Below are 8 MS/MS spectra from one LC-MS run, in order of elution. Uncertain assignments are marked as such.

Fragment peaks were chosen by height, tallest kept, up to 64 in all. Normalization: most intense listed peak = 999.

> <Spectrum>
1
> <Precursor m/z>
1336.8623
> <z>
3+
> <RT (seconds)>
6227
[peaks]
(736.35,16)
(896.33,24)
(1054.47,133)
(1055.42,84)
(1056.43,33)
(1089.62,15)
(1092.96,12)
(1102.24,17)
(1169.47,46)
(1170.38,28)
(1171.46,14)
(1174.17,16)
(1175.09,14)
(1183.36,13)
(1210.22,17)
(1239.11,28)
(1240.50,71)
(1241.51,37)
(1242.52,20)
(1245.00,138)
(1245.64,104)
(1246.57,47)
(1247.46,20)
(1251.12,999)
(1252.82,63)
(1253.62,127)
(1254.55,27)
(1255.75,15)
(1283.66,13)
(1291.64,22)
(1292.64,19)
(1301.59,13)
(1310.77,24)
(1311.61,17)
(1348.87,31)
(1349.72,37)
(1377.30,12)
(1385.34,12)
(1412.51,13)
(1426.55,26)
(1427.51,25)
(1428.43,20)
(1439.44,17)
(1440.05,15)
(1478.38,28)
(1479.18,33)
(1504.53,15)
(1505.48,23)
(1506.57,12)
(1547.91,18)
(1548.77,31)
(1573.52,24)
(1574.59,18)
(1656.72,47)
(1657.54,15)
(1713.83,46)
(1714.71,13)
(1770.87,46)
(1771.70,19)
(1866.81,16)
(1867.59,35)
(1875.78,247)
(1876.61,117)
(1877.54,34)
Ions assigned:
* 896.33 = y6+
* 1054.47 = y8+
* 1169.47 = y9+
* 1240.50 = y10+
* 1426.55 = y11+
* 1573.52 = y12+
* 1310.77 = y22++
* 1478.38 = b26++
* 1055.42 = y8+ M+1
* 1170.38 = y9+ M+1
* 1241.51 = y10+ M+1
* 1427.51 = y11+ M+1
* 1574.59 = y12+ M+1
Proposed peptide: C[Carbamidomethyl]VPLNNGC[Carbamidomethyl]GC[Carbamidomethyl]WAN[Deamidated]GTYHEAGSEFWADGTC[Carbamidomethyl]SQWC[Carbamidomethyl]R (favoured, 65%); or C[Carbamidomethyl]VPLNN[Deamidated]GC[Carbamidomethyl]GC[Carbamidomethyl]WANGTYHEAGSEFWADGTC[Carbamidomethyl]SQWC[Carbamidomethyl]R (outside chance, 5%); or none of these (outside chance, 30%)

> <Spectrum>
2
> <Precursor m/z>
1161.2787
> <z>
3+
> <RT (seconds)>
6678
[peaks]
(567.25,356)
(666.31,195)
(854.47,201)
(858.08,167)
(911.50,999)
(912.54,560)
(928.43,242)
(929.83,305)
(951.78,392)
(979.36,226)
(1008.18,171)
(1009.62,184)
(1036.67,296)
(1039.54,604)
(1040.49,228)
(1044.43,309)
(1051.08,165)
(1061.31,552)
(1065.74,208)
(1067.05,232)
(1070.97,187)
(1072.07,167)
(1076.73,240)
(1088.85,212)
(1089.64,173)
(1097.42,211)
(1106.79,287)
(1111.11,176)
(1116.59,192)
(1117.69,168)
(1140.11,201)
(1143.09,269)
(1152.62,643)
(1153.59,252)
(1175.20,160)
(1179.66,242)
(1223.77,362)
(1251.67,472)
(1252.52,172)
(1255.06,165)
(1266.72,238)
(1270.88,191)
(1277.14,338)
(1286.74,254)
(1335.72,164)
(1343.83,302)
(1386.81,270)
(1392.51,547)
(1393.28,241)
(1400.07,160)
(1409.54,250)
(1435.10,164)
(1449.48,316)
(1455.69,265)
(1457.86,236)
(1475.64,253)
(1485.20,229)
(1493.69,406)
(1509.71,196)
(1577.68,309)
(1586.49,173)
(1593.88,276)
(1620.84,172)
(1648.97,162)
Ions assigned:
* 567.25 = y5+
* 666.31 = y6+
* 854.47 = y8+
* 911.50 = y9+
* 1039.54 = y10+
* 1152.62 = y11+
* 1251.67 = y12+
* 1270.88 = y24++
* 1620.84 = y30++
* 1593.88 = b14+
* 1036.67 = b18++
* 1457.86 = b27++
* 1493.69 = b28++
* 1586.49 = b30++
* 1106.79 = b20-H2O++
* 912.54 = y9+ M+1
* 1040.49 = y10+ M+1
* 1153.59 = y11+ M+1
* 1252.52 = y12+ M+1
Proposed peptide: IQNILTEEPKVTQVYAEN[Deamidated]GTVLQGSTVASVYK picked at isotope +1 (favoured, 65%); or IQNILTEEPKVTQ[Deamidated]VYAEN[Deamidated]GTVLQGSTVASVYK (outside chance, 10%); or IQN[Deamidated]ILTEEPKVTQVYAEN[Deamidated]GTVLQGSTVASVYK (outside chance, 5%); or none of these (outside chance, 20%)

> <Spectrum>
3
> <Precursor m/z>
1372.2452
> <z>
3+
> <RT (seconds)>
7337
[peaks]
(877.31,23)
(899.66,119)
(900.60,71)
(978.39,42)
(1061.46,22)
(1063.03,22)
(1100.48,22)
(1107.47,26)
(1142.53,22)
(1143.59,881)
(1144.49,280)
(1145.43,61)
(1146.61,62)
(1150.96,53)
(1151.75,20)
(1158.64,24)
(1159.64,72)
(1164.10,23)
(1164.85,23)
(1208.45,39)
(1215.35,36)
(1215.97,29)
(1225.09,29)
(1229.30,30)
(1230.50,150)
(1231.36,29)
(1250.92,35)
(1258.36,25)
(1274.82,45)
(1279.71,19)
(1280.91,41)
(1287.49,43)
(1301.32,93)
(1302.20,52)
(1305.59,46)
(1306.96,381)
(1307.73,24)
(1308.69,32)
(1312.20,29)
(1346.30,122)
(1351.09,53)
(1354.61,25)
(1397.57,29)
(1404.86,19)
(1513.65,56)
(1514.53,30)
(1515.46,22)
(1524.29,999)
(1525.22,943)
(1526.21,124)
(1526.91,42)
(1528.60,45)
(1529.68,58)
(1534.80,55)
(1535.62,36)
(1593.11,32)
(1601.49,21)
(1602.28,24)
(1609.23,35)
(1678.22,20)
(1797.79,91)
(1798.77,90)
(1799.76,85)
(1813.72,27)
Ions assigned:
* 877.31 = y6+
* 978.39 = y7+
* 1107.47 = y8+
* 1208.45 = y9+
* 1279.71 = y10+
* 1351.09 = y23++
* 1528.60 = y26++
* 1513.65 = b13+
* 1397.57 = b12-NH3+
* 1301.32 = y22++ or b11+
* 1514.53 = b13+ M+1
Proposed peptide: C[Carbamidomethyl]DPTEVELDNQIVTATQSN[Deamidated]IC[Carbamidomethyl]DEDSATETC[Carbamidomethyl]YTYDR (outside chance, 30%); or C[Carbamidomethyl]DPTEVELDNQIVTATQSNIC[Carbamidomethyl]DEDSATETC[Carbamidomethyl]YTYDR picked at isotope +1 (outside chance, 30%); or C[Carbamidomethyl]DPTEVELDNQIVTATQ[Deamidated]SNIC[Carbamidomethyl]DEDSATETC[Carbamidomethyl]YTYDR (outside chance, 25%); or none of these (outside chance, 15%)
Protein: Immunoglobulin J chain (JCHAIN, P01591)

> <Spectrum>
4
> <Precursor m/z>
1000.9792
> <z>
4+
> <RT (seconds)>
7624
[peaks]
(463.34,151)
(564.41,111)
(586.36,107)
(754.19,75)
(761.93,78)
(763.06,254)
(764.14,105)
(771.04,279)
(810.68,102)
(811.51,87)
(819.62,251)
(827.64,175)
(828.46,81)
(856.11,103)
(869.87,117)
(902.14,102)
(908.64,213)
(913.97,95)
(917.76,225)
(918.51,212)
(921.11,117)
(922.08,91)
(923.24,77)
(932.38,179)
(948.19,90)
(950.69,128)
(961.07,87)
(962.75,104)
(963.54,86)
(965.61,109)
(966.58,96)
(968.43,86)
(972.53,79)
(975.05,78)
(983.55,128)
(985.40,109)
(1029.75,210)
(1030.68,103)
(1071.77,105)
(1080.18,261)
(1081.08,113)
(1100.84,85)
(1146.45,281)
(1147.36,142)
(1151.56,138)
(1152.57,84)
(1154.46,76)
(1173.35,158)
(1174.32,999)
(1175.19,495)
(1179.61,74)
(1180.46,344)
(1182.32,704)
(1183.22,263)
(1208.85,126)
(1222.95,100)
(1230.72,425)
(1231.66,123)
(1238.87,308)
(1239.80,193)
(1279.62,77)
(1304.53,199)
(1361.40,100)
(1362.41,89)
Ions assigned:
* 1029.75 = y17++
* 1080.18 = y18++
* 1174.32 = y20++
* 1230.72 = y21++
* 1304.53 = y22++
* 1361.40 = y23++
* 950.69 = y24+++
* 1146.45 = y30+++
* 463.34 = b4+
* 564.41 = b5+
* 965.61 = b9+
* 1151.56 = b11+
* 1279.62 = b12+
* 771.04 = b14++
* 827.64 = b15++
* 856.11 = b16++
* 1180.46 = b32+++
* 932.38 = y7-NH3+
* 1152.57 = b11+ M+1
Proposed peptide: HLIVTPSGC[Carbamidomethyl]GEQNM[Oxidation]IGMTPTVIAVHYLDETEQWEK picked at isotope +1 (outside chance, 35%); or HLIVTPSGC[Carbamidomethyl]GEQN[Deamidated]M[Oxidation]IGMTPTVIAVHYLDETEQWEK (outside chance, 15%); or HLIVTPSGC[Carbamidomethyl]GEQNMIGM[Oxidation]TPTVIAVHYLDETEQ[Deamidated]WEK (outside chance, 15%); or HLIVTPSGC[Carbamidomethyl]GEQNM[Oxidation]IGMTPTVIAVHYLDETEQ[Deamidated]WEK (outside chance, 10%); or none of these (outside chance, 25%)

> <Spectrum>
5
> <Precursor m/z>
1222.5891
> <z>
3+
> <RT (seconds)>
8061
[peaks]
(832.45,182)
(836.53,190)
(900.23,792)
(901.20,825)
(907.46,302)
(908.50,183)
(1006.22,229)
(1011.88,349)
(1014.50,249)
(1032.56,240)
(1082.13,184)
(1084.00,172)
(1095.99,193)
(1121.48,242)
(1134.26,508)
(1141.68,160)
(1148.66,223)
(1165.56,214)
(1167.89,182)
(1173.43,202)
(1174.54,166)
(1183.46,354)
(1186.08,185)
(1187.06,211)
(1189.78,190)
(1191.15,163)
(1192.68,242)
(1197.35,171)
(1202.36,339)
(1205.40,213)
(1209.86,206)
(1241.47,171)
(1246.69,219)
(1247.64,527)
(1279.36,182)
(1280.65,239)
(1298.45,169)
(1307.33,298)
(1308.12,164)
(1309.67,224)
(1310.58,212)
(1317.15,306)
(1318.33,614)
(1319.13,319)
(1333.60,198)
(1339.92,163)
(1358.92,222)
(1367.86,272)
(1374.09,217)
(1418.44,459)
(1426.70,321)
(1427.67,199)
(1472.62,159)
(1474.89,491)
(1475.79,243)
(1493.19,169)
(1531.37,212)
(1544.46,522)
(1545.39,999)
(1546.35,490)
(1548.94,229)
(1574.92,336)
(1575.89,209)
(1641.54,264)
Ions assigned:
* 836.53 = y7+
* 907.46 = y8+
* 1309.67 = y12+
* 1472.62 = y13+
* 1209.86 = y21++
* 832.45 = b7+
* 1032.56 = b9+
* 1548.94 = b27++
* 1014.50 = b9-H2O+
* 908.50 = y8+ M+1
* 1310.58 = y12+ M+1
Proposed peptide: YFAHSILTVSEEEWNTGQTYTCVVAHEALPNR (probable, 90%)
Calculated monoisotopic mass: 3664.7256 Da
Protein: Immunoglobulin mu heavy chain (P0DOX6)
Stretches of unproven order: Y1-L7, T8-V9, S10-E11, E12-T19, T21-V24, H26-E27, A28-R32

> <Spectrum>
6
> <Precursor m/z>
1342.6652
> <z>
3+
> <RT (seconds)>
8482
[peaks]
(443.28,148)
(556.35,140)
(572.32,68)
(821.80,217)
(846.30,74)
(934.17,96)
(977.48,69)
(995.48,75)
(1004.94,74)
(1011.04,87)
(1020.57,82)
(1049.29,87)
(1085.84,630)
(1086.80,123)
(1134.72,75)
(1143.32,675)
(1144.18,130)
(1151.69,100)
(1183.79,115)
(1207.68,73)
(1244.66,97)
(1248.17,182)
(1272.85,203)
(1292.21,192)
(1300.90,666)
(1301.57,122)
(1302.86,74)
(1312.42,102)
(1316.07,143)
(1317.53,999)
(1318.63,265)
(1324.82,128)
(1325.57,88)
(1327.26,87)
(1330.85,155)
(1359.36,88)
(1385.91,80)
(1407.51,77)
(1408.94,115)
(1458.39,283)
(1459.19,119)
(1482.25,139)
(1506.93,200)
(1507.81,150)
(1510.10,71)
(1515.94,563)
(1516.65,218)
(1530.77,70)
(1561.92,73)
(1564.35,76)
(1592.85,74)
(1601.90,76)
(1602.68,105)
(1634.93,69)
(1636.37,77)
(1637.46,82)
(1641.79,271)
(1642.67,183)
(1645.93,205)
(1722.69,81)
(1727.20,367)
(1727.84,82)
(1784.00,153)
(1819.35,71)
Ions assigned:
* 572.32 = y4+
* 1020.57 = y8+
* 1085.84 = y18++
* 1143.32 = y19++
* 1244.66 = y21++
* 1300.90 = y22++
* 1515.94 = y26++
* 1602.68 = y28++
* 1645.93 = y29++
* 1727.20 = y30++
* 1784.00 = y31++
* 1819.35 = y32++
* 995.48 = b9+
* 1134.72 = y19-H2O++
* 1292.21 = y22-H2O++
* 443.28 = b4-NH3+
* 556.35 = b5-NH3+
* 977.48 = b9-H2O+
* 1407.51 = b13-H2O+
* 1722.69 = b16-H2O+
* 1183.79 = b21-H2O++ or y31-H2O+++
Proposed peptide: QLFALYSGN[Deamidated]DVTDISDDRFPKPPEIAN[Deamidated]GYVEHLFR (favoured, 70%); or QLFALYSGN[Deamidated]DVTDISDDRFPKPPEIANGYVEHLFR picked at isotope +1 (outside chance, 10%); or none of these (outside chance, 20%)

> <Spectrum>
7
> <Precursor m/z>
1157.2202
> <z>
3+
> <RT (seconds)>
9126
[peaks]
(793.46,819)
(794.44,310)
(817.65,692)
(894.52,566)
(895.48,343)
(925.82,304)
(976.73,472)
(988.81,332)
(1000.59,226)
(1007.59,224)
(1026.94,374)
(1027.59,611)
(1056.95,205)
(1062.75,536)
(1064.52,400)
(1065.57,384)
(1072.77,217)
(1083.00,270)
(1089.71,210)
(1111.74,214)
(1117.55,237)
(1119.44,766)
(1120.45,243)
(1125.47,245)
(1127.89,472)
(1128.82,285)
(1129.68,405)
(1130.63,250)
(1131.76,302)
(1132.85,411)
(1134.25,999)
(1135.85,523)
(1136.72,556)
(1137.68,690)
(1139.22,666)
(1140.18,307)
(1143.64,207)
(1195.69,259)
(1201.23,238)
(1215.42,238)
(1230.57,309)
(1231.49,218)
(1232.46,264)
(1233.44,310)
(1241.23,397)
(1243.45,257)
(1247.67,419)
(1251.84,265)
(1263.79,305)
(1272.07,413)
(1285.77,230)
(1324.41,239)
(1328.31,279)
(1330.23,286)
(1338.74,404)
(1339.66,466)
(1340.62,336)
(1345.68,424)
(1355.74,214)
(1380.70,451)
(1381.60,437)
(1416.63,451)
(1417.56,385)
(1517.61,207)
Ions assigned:
* 793.46 = y7+
* 894.52 = y8+
* 1007.59 = y9+
* 1064.52 = y10+
* 1380.70 = y13+
* 817.65 = y16++
* 976.73 = y19++
* 1026.94 = y20++
* 1062.75 = y21++
* 1119.44 = y22++
* 1232.46 = b10+
* 1345.68 = b11+
* 1416.63 = b12+
* 1517.61 = b13+
* 1139.22 = b21++
* 1338.74 = b25++
* 1215.42 = b10-NH3+
* 794.44 = y7+ M+1
* 895.48 = y8+ M+1
* 1381.60 = y13+ M+1
* 1417.56 = b12+ M+1
Proposed peptide: FDFQGTC[Carbamidomethyl]NYVLATTGC[Carbamidomethyl]PGVSTQGLTPFTVTTK picked at isotope +1 (probable, 85%); or none of these (outside chance, 15%)
Calculated monoisotopic mass: 3467.6377 Da
Protein: IgGFc-binding protein (FCGBP, Q9Y6R7)
Stretches of unproven order: F1-V10, T14-C16, P17-V19, S20-T21, P26-K32

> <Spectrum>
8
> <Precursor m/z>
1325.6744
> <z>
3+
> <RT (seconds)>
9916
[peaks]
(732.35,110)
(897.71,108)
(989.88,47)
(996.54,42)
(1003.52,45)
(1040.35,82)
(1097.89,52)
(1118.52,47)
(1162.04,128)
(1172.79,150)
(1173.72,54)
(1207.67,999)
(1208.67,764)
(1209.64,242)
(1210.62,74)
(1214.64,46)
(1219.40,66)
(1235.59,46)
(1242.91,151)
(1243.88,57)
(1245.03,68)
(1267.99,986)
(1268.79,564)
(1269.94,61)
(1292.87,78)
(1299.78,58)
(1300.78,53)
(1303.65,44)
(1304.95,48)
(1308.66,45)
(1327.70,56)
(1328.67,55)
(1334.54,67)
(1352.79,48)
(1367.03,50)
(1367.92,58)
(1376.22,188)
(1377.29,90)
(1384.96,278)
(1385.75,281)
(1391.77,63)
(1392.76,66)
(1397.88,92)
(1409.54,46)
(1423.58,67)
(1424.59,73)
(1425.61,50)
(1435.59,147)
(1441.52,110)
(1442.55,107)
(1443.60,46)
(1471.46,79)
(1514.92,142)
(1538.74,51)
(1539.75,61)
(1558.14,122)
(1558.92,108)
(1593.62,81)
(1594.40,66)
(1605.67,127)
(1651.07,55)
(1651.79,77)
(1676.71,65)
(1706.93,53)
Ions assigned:
* 1207.67 = y11+
* 1391.77 = y13+
* 1538.74 = y14+
* 897.71 = y16++
* 1040.35 = y19++
* 1097.89 = y20++
* 732.35 = y20+++
* 1162.04 = y21++
* 1267.99 = y23++
* 1397.88 = y25++
* 1471.46 = y26++
* 1514.92 = y27++
* 1558.14 = y28++
* 1593.62 = y29++
* 1651.07 = y30++
* 1292.87 = b23++
* 1384.96 = b25++
* 996.54 = y9-NH3+
* 1423.58 = b13-NH3+
* 1208.67 = y11+ M+1
* 1392.76 = y13+ M+1
Proposed peptide: GLTFQQNASSM[Oxidation]C[Carbamidomethyl]VPDQ[Deamidated]DTAIRVFAIPPSFASIFLTK (uncertain, 45%); or none of these (uncertain, 55%)

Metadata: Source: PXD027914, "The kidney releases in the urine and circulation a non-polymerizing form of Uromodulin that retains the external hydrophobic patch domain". The sample was sourced from Homo sapiens. Sample details: method: Orbitrap Fusion Lumos, trypsin digest, CID. The proteins underwent trypsin digestion. These are CID spectra. Fragment masses are of low resolution, good to about 0.5 m/z.